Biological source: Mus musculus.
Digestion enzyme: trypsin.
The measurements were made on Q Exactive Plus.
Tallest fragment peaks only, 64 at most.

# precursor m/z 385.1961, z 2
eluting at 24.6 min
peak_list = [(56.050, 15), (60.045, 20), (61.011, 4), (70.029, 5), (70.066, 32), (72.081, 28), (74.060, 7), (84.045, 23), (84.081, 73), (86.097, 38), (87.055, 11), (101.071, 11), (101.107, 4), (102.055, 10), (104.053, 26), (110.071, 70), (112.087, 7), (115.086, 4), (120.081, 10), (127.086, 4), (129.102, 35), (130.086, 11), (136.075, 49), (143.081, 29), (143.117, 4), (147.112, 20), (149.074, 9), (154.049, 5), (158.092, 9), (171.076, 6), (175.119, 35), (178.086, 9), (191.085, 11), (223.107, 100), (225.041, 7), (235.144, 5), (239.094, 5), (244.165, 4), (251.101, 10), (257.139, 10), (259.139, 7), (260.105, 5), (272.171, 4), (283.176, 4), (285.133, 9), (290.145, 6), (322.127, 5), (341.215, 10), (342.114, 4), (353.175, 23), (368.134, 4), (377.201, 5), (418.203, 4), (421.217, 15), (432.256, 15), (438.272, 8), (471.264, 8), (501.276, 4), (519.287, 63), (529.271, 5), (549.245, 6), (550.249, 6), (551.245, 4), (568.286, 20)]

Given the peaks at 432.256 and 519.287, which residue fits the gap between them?
The gap amounts to 87.031; the matching residue is serine (S) at residue mass 87.032.

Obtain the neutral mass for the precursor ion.
It comes to 768.378 Da, via (m/z − 1.00728) × 2.

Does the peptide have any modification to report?
No modifications to list.

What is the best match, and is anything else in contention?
{"SYSGVTR": "probable"}

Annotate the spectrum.
a1+ = 60.045 | V immonium = 72.081 | T immonium = 74.060 | R-NH3 immonium = 112.087 | Y immonium = 136.075 | y1-NH3+ = 158.092 | y1+ = 175.119 | a2+ = 223.107 | b2+ = 251.101 | y2-NH3+ = 259.139 | y4+ = 432.256 | y5-H2O+ = 501.276 | y5+ = 519.287

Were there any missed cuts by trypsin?
No site was missed.

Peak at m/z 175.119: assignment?
The peak at m/z 175.119 belongs to y1+, i.e. the last residue (R), charge 1+.

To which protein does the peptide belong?
Septin-9 (Septin9, Q80UG5), residues 4 to 10.